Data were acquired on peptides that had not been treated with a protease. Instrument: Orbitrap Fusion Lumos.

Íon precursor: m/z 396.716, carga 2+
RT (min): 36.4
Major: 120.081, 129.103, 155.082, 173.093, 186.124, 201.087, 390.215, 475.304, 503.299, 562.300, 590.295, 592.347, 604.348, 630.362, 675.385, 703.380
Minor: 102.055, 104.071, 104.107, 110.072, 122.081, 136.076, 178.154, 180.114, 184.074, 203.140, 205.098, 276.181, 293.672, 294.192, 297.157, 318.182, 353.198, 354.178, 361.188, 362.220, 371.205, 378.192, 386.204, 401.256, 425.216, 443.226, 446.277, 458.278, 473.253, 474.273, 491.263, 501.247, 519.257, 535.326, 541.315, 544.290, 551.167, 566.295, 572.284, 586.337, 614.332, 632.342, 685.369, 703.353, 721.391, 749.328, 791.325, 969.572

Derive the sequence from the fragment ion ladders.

The precursor appears at m/z 396.716 with charge 2+; its neutral mass is 791.417 Da.

y ions read from the C-terminal end; the starting point is water plus a proton (19.018):
y2 203.140: +184.122 = a gap consistent with A + L/I
y ion 535.326: +332.186 = a gap (residues unknown)
y ion 592.347: +57.021 = G
y ion 721.391: +129.044 = E
End of the y ladder to MH+: 71.03 = A

Stepping through the b ions from the N-terminus, beginning from a proton (1.007):
b2 201.087: +200.080 = a gap consistent with A + E, or C + P
b4 386.204: +185.117 = a gap consistent with G + K
b5 443.226: +57.022 = G
b6 590.295: +147.069 = F
b7 703.380: +113.085 = L/I
Remaining mass between the last b ion and MH+ - H2O: 71.03 = A

The complement of y 535.326 lies 128.10 from b 386.204: K

The matched sequence, AEGKGFIA, has a theoretical mass of 791.418 Da. The steps do not tell L from I, so the letters chosen there are not shown by the ladders.

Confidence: 99%
Peaks accounted for: y2 at 203.140; y5 at 535.326; y6 at 592.347; y7 at 721.391; b2 at 201.087; b4 at 386.204; b5 at 443.226; b6 at 590.295; b7 at 703.380; b5-H2O at 425.216; b6-H2O at 572.284; b7-H2O at 685.369; a2 at 173.093; a6 at 562.300; a7 at 675.385; internal GFI at 318.182; internal GKGF at 390.215; internal KGFI at 446.277; Imm-E at 102.055; Imm-F at 120.081